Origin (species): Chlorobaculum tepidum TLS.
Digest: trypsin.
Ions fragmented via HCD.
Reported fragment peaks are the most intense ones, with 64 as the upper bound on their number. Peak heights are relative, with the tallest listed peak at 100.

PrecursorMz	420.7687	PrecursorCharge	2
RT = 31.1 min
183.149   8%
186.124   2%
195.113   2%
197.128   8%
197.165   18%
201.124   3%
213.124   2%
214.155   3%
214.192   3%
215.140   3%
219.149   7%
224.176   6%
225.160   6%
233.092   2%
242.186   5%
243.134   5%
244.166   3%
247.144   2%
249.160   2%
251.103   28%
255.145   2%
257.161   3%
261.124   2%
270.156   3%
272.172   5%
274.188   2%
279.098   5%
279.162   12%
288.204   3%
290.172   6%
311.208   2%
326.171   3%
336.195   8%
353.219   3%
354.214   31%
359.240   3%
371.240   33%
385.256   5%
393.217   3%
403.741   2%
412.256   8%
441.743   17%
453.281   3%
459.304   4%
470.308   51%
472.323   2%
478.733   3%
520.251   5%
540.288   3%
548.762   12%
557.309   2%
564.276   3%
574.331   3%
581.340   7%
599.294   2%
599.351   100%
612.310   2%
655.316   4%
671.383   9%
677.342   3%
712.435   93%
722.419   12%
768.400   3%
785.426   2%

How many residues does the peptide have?
Its length is 7 residues.

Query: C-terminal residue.
Arginine, written R.

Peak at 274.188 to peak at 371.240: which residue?
The difference is 97.052, which corresponds to proline (P), residue mass 97.053.

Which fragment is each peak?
{"y2 +VR": 274.19, "y3 +P": 371.24, "y4 +V": 470.31, "y5 +E": 599.35, "y6 +L": 712.44, "b2 +KL": 242.19, "y2-NH3": 257.16, "y3-NH3": 354.21, "y4-NH3": 453.28, "y5-H2O": 581.34, "b2-H2O": 224.18, "b2-NH3": 225.16, "b3-H2O": 353.22, "a2": 214.19, "precursor-NH3++": 412.26, "internal-VP": 197.13, "internal-LE-CO": 215.14, "internal-LE": 243.13, "internal-EVP": 326.17}

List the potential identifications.
* KLEVPVR (98%)

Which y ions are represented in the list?
y2, y3, y4, y5 and y6.

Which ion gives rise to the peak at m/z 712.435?
Ion: y6. m/z: 712.435. Corresponds to the last 6 residues (LEVPVR), charge 1+.

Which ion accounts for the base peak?
The ion at m/z 599.351 is y5, corresponding to the last 5 residues (EVPVR), charge 1+.

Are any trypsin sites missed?
1, on the C-terminal side of K1.